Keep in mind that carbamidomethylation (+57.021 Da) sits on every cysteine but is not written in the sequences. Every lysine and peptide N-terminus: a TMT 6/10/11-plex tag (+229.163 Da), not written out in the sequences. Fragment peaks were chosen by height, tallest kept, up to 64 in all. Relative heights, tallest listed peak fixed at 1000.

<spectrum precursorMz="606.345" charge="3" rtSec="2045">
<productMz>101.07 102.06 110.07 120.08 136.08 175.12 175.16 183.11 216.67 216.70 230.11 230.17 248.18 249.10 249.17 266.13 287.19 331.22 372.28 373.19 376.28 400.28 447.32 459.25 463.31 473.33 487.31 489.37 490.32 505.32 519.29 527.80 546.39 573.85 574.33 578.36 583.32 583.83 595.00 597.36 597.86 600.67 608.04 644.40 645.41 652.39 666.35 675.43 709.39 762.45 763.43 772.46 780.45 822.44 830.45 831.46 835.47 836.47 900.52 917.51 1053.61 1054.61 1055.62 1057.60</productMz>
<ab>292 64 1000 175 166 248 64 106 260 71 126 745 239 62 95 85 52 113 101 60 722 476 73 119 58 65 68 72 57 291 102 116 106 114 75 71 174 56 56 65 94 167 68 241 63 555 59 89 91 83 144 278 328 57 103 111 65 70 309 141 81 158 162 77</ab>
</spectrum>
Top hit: GIPFQQHQFEK
Conf.: very strong
Alternatives: none found
Theoretical neutral mass: 1816.0037 Da; Explained intensity: 64%; Bond coverage: 9 of 10; Precursor neutral mass: 1816.013 Da; Residues whose order the peaks leave open: P3-F4
Peaks accounted for: 101.07 = immonium Q | 102.06 = immonium E | 110.07 = immonium H | 120.08 = immonium F | 230.17 = cleaved tag | 266.13 = int QH | 287.19 = b1 | 372.28 = a2 | 373.19 = int PFQ | 376.28 = y1 | 400.28 = b2 | 459.25 = y5(2+) | 487.31 = y2-H2O | 505.32 = y2 | 519.29 = b7(2+) | 583.32 = b8(2+) | 600.67 = p-NH3(3+) | 644.40 = b4 | 652.39 = y3 | 709.39 = y9(2+) | 763.43 = y4-NH3 | 772.46 = b5 | 780.45 = y4 | 900.52 = b6 | 917.51 = y5

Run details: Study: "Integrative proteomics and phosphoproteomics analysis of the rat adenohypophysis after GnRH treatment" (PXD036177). Sampled organism(s): Rattus norvegicus. Conditions of this sample: material: adenohypophysis; multiplexed conditions: negative control and GnRH (gonadorelin) treated. Digestion protease: trypsin. Instrument: Q Exactive HF; fragmentation: HCD.